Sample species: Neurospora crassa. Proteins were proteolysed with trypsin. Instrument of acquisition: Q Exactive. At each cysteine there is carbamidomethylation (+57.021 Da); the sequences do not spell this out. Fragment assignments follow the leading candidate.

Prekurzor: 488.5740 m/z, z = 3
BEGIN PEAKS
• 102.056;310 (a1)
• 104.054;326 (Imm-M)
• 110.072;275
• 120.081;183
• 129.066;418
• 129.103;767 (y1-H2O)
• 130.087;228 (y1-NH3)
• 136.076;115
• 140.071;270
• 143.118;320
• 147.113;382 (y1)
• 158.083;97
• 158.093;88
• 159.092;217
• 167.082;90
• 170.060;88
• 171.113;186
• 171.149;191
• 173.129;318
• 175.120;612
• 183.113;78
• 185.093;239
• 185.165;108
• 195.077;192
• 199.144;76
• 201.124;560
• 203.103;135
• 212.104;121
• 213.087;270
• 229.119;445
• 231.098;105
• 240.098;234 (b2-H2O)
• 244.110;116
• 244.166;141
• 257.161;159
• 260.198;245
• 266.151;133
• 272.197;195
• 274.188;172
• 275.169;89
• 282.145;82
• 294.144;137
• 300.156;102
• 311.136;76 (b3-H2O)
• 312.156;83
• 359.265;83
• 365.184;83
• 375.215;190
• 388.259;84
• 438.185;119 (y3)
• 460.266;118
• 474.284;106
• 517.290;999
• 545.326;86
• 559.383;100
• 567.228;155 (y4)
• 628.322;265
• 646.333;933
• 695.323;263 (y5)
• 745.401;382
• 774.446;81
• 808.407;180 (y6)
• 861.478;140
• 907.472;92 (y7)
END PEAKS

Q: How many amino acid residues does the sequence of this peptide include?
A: Number of residues: 12.

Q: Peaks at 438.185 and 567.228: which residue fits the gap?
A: The two peaks differ by 129.043; this matches glutamate (E), residue mass 129.043.

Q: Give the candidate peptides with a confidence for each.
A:
  EQAVEVIKECMK (0.90)

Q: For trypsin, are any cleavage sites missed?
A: 1 missed: after K8.